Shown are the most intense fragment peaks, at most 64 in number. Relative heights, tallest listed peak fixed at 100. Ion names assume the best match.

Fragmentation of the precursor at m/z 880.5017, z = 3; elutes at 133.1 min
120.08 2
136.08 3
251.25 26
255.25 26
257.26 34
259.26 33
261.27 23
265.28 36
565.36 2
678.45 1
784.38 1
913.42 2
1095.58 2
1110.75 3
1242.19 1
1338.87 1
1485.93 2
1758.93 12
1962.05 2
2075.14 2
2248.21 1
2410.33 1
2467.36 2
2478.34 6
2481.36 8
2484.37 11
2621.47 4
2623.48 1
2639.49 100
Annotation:
- 565.36: y2+ +NK[TMTpro]
- 678.45: y3+ +I
- 1110.75: y4+ +K[TMTpro]
- 1338.87: y6+ +LD
- 1485.93: y7+ +F
- 784.38: b4+
- 913.42: b5+ +E
- 1962.05: b11+
- 2075.14: b12+ +I
- 2639.49: prec+
- 120.08: imm. F
- 136.08: imm. Y
Hits:
- [TMTpro]-SYNDELQFLDK[TMTpro]INK[TMTpro] (0.90)
Modifications: a TMTpro tag on the N-terminus, a TMTpro tag on K11 and a TMTpro tag on K14
Molecular formula: C101[13C]21H194N22[15N]6O35
Theoretical neutral mass: 2638.4788 Da
Precursor mass error: +1.7 ppm
Organism: Cricetulus griseus
Observed mass: 2638.483 Da
Order not fixed by the main ion series: S1-D4, L6-Q7, L9-D10, N13-K14

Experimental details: This one is from Cricetulus griseus. Experimental condition: run type: fraction series; strain: CHO-K1 GS; material: cells; extract: tryptic peptides, high pH reversed-phase fraction; fraction: fraction 3. Peptides were generated by digestion with trypsin. Instrument used: timsTOF Pro.